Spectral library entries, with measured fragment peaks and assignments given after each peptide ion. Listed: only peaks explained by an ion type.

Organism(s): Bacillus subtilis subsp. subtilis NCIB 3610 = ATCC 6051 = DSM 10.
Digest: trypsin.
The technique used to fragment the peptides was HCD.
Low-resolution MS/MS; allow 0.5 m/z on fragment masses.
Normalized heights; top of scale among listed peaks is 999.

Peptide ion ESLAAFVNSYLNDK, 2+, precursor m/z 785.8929
217.04	347	b_2
244.05	120	y_2-H2O
262.12	231	y_2
312.15	999	b_3-H2O
330.12	440	b_3
373.20	108	a_4
376.12	635	y_3
377.21	159	y_3 isotope
383.19	613	b_4-H2O
401.21	301	b_4
444.26	170	a_5
454.22	566	b_5-H2O
455.29	126	b_5-H2O isotope
472.16	325	b_5
473.23	114	b_5 isotope
489.20	612	y_4
490.30	141	y_4 isotope
601.20	144	b_6-H2O
652.30	368	y_5
739.16	371	y_6
853.34	815	y_7
854.27	271	y_7 isotope
952.43	820	y_8
953.47	301	y_8 isotope
1099.47	914	y_9
1100.52	435	y_9 isotope
1170.48	798	y_10
1171.51	358	y_10 isotope
Assignment confidence: 99%

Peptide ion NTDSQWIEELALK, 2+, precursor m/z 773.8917
216.11	999	b_2
242.19	379	y_2-H2O
260.15	441	y_2
313.08	194	b_3-H2O
314.09	364	b_3-NH3
331.10	719	b_3 or y_3
400.13	174	b_4-H2O
401.06	285	b_4-NH3
418.12	230	b_4
444.31	492	y_4
529.14	215	b_5-NH3
702.22	809	y_6
703.20	200	y_6 isotope
765.08	193	prec-H2O 2+
815.43	588	y_7
816.47	151	y_7 isotope
1001.52	926	y_8
1002.60	230	y_8 isotope
1129.48	258	y_9
Assignment confidence: 95%

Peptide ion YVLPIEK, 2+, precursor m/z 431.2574
235.11	999	a_2
245.12	131	b_2-H2O
258.08	220	y_2-H2O
263.10	328	b_2
276.15	212	y_2
358.18	77	b_3-H2O
389.13	92	y_3
468.28	65	y_4-H2O
486.21	771	y_4
487.25	129	y_4 isotope
581.32	116	y_5-H2O
599.22	861	y_5
600.25	124	y_5 isotope
698.27	173	y_6
Assignment confidence: 99%

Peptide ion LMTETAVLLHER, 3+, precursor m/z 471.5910
217.19	522	a_2
221.13	116	y_3 2+
245.19	123	b_2
304.14	77	y_2
334.27	96	y_5 2+
421.23	71	b_8-H2O 2+
441.04	367	y_3
534.19	109	y_9 2+
554.19	338	y_4
585.24	999	y_10 2+
667.31	469	y_5
668.35	89	y_5 isotope
766.35	249	y_6
767.34	118	y_6 isotope
837.41	196	y_7
838.42	77	y_7 isotope
Assignment confidence: 99%

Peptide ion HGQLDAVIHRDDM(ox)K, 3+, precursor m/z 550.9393
294.24	761	y_2
323.19	173	b_3
436.13	127	b_4
465.63	85	y_7 2+
515.35	98	y_8 2+
523.92	424	y_4
533.17	700	b_5-H2O
534.15	912	b_5-NH3
545.16	294	prec-H2O 3+
622.16	549	b_6
679.54	999	b_12 2+
721.03	541	b_7
757.12	134	y_13 2+
817.21	247	y_6
818.32	105	y_6 isotope
930.38	133	y_7
Assignment confidence: 99%